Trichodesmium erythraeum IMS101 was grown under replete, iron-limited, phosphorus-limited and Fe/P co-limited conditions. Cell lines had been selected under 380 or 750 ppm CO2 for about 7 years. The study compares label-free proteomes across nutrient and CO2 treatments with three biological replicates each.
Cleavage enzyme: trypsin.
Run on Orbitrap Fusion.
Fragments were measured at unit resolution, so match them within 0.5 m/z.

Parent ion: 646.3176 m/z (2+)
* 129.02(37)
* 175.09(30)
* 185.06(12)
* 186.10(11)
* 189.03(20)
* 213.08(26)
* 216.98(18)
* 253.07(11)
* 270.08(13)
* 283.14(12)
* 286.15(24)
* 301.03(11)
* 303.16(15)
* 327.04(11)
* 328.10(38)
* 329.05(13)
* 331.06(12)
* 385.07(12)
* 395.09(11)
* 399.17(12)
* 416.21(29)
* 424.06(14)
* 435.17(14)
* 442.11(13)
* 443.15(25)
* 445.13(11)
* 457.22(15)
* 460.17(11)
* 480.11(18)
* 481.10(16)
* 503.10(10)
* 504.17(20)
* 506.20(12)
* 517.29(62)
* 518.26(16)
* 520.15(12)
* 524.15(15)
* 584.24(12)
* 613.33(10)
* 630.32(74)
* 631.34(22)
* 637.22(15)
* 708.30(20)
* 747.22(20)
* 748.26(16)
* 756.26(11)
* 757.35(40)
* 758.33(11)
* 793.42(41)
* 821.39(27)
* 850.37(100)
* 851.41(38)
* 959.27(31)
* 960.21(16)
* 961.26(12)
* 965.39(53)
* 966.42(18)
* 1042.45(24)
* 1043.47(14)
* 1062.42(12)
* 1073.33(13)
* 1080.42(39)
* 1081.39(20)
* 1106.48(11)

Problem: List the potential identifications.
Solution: GGPDDGYLTIQR
Reliability: 0.99

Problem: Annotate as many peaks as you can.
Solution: 175.09 -> y1, 303.16 -> y2, 327.04 -> b4, 399.17 -> y3-NH3, 416.21 -> y3, 424.06 -> b5-H2O, 442.11 -> b5, 517.29 -> y4, 518.26 -> y4 M+1, 613.33 -> y5-NH3, 630.32 -> y5, 631.34 -> y5 M+1, 637.22 -> parent-H2O^2+, 757.35 -> b8-H2O, 758.33 -> b8-H2O M+1, 793.42 -> y6, 850.37 -> y7, 851.41 -> y7 M+1, 965.39 -> y8, 966.42 -> y8 M+1, 1062.42 -> y9-H2O, 1080.42 -> y9, 1081.39 -> y9 M+1

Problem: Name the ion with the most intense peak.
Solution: Peak at m/z 850.37, assigned y7: the last 7 residues (GYLTIQR), charge 1+.

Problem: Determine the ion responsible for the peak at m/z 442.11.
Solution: At m/z 442.11: b5, corresponding to the first 5 residues (GGPDD), charge 1+.